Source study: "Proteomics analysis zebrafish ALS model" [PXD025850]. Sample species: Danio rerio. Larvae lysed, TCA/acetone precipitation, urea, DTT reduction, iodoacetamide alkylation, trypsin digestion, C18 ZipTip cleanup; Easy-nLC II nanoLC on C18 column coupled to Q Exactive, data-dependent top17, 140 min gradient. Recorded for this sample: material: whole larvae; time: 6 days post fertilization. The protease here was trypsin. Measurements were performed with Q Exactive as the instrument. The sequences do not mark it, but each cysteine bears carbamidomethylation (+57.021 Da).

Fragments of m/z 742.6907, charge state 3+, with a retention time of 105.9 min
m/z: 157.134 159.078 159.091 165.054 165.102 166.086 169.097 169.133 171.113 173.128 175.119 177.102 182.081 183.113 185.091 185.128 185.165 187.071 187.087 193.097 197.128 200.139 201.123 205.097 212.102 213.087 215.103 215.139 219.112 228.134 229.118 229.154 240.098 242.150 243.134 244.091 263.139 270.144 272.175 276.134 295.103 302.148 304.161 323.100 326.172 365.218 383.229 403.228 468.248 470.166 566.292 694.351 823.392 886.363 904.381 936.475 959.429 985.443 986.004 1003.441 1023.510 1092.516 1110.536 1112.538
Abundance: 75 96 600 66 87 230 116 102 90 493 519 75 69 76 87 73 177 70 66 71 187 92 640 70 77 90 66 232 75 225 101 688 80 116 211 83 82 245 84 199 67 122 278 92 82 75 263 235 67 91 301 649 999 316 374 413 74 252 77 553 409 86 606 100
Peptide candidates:
1. FQTSHSDTVLSSLEQYVER, 99%
Mods: none
Elemental formula: C96H148N26O35
Calculated monoisotopic mass: 2225.0600 Da
Cleavages seen: 12 of 18
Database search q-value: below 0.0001
From protein: Endoplasmin (hsp90b1, Q7T3L3)
Species: Danio rerio
Observed mass: 2225.050 Da
Residues the ladder does not order: F1-Q2, T3-T8
Explained peaks: 175.119 = y1 | 304.161 = y2 | 403.228 = y3 | 566.292 = y4 | 694.351 = y5 | 823.392 = y6 | 936.475 = y7 | 1023.510 = y8 | 1110.536 = y9 | 276.134 = b2 | 904.381 = b8 | 1003.441 = b9 | 886.363 = b8-H2O | 985.443 = b9-H2O | 173.128 = internal TV-CO | 183.113 = internal TV-H2O | 201.123 = internal TV | 215.139 = internal LE-CO | 229.118 = internal VE | 243.134 = internal LE | 263.139 = internal YV